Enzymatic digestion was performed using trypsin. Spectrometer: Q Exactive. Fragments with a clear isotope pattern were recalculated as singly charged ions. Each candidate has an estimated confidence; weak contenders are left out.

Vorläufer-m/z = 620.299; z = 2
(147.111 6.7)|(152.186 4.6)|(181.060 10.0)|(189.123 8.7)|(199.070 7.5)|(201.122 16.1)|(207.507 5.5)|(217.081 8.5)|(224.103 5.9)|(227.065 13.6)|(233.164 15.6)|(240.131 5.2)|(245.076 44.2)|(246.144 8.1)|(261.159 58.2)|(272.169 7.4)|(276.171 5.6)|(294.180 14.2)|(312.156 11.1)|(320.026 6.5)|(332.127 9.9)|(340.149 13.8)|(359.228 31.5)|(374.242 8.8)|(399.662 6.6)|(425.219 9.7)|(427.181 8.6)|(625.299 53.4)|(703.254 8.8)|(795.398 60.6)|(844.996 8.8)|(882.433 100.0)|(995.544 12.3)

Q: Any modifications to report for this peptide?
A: No, none to report.

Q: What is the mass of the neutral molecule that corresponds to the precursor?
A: By the relation M = (m/z − 1.00728) × 2, M is 1238.583 Da.

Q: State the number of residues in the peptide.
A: Number of residues: 11.

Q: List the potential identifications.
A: {"EDLSGIAEMFK": "almost certain"}

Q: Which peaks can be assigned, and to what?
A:
y1 147.111
internal LS 201.122
a2 217.081
b2-H2O 227.065
b2 245.076
y2-H2O 276.171
y2 294.180
internal AEM 332.127
b3-H2O 340.149
y3 425.219
b4-H2O 427.181
y5 625.299
y7 795.398
y8 882.433

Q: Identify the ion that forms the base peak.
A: Identity of m/z 882.433: y8 - the last 8 residues (SGIAEMFK), charge 1+.

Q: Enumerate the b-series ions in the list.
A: b2.

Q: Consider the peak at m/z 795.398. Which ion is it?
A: m/z 795.398 is identified as y7, representing the last 7 residues (GIAEMFK), charge 1+.

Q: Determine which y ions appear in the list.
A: y1, y2, y3, y5, y7 and y8.